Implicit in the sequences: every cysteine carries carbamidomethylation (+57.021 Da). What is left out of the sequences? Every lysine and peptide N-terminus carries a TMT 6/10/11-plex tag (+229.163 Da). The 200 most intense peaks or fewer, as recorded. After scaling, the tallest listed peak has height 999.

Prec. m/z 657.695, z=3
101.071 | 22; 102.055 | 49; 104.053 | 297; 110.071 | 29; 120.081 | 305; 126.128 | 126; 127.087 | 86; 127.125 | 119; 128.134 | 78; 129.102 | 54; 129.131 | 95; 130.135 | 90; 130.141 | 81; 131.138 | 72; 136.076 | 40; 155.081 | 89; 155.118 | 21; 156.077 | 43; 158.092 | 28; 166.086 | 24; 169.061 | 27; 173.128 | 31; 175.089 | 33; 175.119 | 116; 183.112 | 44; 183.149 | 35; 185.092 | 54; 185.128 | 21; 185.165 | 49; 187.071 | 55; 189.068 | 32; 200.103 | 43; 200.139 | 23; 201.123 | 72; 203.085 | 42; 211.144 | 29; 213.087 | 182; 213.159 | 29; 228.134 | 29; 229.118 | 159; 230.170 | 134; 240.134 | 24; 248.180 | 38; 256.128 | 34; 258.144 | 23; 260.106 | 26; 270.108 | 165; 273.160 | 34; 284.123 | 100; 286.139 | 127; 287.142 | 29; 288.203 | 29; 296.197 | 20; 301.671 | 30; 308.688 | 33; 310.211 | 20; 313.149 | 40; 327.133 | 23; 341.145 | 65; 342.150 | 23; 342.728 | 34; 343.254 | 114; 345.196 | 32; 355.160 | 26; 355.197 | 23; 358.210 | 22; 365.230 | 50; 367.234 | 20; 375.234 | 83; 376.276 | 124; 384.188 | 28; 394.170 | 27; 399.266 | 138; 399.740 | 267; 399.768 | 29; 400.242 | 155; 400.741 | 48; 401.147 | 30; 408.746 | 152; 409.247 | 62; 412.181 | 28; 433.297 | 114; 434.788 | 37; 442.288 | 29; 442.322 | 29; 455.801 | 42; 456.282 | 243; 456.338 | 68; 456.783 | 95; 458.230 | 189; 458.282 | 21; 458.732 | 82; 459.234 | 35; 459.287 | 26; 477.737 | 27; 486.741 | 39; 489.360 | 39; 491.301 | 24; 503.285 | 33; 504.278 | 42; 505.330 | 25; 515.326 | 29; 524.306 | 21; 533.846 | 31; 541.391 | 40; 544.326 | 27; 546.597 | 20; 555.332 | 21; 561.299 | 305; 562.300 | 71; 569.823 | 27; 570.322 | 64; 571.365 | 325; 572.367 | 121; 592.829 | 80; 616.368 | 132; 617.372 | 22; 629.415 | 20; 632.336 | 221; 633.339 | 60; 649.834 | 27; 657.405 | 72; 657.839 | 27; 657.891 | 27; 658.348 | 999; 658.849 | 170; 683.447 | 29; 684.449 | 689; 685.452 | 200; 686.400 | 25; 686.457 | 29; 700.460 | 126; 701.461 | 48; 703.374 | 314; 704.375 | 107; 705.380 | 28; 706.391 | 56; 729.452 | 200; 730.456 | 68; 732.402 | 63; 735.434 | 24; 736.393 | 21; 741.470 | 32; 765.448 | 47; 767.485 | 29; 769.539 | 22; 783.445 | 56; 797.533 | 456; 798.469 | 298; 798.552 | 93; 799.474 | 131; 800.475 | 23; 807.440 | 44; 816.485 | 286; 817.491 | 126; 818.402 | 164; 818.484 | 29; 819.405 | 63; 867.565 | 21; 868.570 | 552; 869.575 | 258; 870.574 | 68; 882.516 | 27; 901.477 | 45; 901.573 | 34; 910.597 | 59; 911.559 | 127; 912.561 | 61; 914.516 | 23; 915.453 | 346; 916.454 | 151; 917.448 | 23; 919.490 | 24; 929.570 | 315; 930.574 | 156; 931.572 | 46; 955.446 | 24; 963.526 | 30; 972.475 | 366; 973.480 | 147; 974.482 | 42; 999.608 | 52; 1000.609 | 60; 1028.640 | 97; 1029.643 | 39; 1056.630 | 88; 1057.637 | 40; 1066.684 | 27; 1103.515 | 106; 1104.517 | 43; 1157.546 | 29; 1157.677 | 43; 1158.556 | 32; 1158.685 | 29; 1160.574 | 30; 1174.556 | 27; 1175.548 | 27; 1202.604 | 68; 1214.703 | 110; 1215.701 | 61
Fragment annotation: 102.055 [imm. E] | 104.053 [imm. M] | 126.128 [tag reporter] | 127.087 [internal-GP-CO] | 127.125 [tag reporter] | 128.134 [tag reporter] | 129.131 [tag reporter] | 130.135 [tag reporter] | 130.141 [tag reporter] | 131.138 [tag reporter] | 155.081 [internal-GP] | 158.092 [y1-NH3] | 173.128 [internal-SL-CO] | 175.089 [internal-AM-CO] | 175.119 [y1] | 183.112 [internal-SL-H2O] | 185.092 [internal-PD-CO] | 185.128 [internal-LA] | 187.071 [internal-DA] | 189.068 [internal-MG] | 200.103 [internal-AAG] | 201.123 [internal-SL] | 203.085 [internal-AM] | 213.087 [internal-PD] | 229.118 [internal-LD] | 230.170 [cleaved tag] | 260.106 [internal-AMG] | 270.108 [internal-GPD] | 284.123 [internal-PDA] | 288.203 [y2] | 341.145 [internal-GPDA] | 342.150 [internal-GPDA M+1] | 343.254 [b1] | 355.160 [internal-PDAA] | 358.210 [y3-NH3] | 375.234 [y3] | 401.147 [internal-MGPD] | 412.181 [internal-PDAAG] | 456.338 [b2] | 458.230 [y9²⁺] | 458.732 [y9²⁺ M+1] | 459.234 [y9²⁺ M+2] | 477.737 [y10-H2O²⁺] | 486.741 [y10²⁺] | 504.278 [y4] | 561.299 [y5] | 562.300 [y5 M+1] | 571.365 [b3] | 572.367 [b3 M+1] | 632.336 [y6] | 633.339 [y6 M+1] | 684.449 [b4] | 685.452 [b4 M+1] | 686.457 [b4 M+2] | 703.374 [y7] | 704.375 [y7 M+1] | 705.380 [y7 M+2] | 769.539 [a5] | 797.533 [b5] | 818.402 [y8] | 819.405 [y8 M+1] | 868.570 [b6] | 869.575 [b6 M+1] | 870.574 [b6 M+2] | 915.453 [y9] | 916.454 [y9 M+1] | 955.446 [y10-NH3] | 972.475 [y10] | 973.480 [y10 M+1] | 974.482 [y10 M+2] | 999.608 [b7] | 1000.609 [b7 M+1] | 1028.640 [a8] | 1029.643 [a8 M+1] | 1056.630 [b8] | 1057.637 [b8 M+1] | 1103.515 [y11] | 1104.517 [y11 M+1] | 1174.556 [y12]
Assignment: LLDLLAMGPDAAGESLR
Conf.: 90%
PTMs: only the fixed ones | Calculated mass: 1970.0710 Da | Intensity explained: 52% | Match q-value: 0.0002 | Taxon: Oceanidesulfovibrio marinus | Neutral mass: 1970.063 Da | Stretches of unproven order: none

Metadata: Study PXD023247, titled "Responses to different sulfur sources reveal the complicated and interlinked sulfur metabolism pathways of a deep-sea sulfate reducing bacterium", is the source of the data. The origin of the sample is Oceanidesulfovibrio marinus. The sample: run type: fraction series; strain: CS1; material: cells. Peptides were produced with trypsin as the protease. Acquisition: HCD on Q Exactive Plus.